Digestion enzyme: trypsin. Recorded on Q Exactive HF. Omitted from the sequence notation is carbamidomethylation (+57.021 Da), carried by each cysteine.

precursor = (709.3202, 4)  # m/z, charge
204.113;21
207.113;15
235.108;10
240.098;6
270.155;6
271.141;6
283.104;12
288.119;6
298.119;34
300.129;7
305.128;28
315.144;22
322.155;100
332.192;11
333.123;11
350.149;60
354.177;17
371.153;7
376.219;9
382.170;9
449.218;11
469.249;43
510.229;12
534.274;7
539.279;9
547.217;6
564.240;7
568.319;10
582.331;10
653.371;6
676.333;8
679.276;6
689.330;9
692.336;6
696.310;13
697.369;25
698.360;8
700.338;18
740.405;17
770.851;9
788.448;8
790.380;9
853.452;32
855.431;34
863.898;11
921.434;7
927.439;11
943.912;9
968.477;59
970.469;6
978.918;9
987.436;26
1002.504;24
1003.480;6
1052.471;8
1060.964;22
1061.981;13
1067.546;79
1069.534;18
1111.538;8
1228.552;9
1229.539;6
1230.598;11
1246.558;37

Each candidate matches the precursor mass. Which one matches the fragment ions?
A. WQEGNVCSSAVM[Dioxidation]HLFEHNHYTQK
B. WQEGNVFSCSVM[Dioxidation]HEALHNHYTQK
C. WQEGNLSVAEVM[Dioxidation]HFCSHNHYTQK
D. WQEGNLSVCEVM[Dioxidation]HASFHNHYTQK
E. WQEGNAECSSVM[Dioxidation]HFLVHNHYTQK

The answer is WQEGNVFSCSVM[Dioxidation]HEALHNHYTQK, option B.

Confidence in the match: high, 90%
Fragment ions:
376.219  y3
539.279  y4
676.333  y5
790.380  y6
927.439  y7
689.330  y11++
770.851  y12++
863.898  y14++
943.912  y15++
987.436  y16++
1060.964  y17++
315.144  b2
978.918  y16-NH3++
298.119  b2-NH3
696.310  b6-H2O